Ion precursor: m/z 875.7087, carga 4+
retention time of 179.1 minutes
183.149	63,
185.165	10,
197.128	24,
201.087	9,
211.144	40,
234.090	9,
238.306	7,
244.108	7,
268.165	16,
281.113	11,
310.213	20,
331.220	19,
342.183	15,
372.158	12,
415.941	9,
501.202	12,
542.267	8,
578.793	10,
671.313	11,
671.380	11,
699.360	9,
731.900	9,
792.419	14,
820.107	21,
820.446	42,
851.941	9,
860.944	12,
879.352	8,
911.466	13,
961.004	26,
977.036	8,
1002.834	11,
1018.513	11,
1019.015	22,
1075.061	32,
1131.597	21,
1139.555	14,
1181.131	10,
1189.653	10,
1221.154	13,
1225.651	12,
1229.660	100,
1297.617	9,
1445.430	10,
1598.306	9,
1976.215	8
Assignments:
- y2 +RR, 331.220
- y13^2, 578.793
- y15^2 +QL, 699.360
- y17^2 +SV, 792.419
- y18^2 +H, 860.944
- y19^2 +T, 911.466
- y20^2 +V, 961.004
- y21^2 +D, 1018.513
- y22^2 +L, 1075.061
- y23^2 +I, 1131.597
- y24^2 +V, 1181.131
- y25^2 +P, 1229.660
- y25^3, 820.107
- b3 +GLP, 268.165
- b11, 1139.555
- b23^2, 1221.154
- y18-18^2, 851.941
- int LP-28, 183.149
- int PV, 197.128
- int AE, 201.087
- int LP, 211.144
- int GW, 244.108
- int PVI, 310.213
- int PIM, 342.183
- int PIMAE, 542.267
- y25^3+i, 820.446
- y21^2+i, 1019.015
Call: GLPIMAESGWPVILDVTHSVQLPGAGAGVSGGDRR - 90%
Calculated monoisotopic mass: 3498.8042 Da; Precursor mass error: +0.4 ppm; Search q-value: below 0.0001; Species: Chlorobaculum tepidum; Observed mass: 3498.806 Da

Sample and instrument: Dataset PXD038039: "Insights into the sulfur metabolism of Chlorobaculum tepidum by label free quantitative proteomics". Source organism: Chlorobaculum tepidum TLS. Sample conditions: material: whole cell lysate; time: 40 hours post incubation. The digesting enzyme was trypsin. Precursors were fragmented using HCD.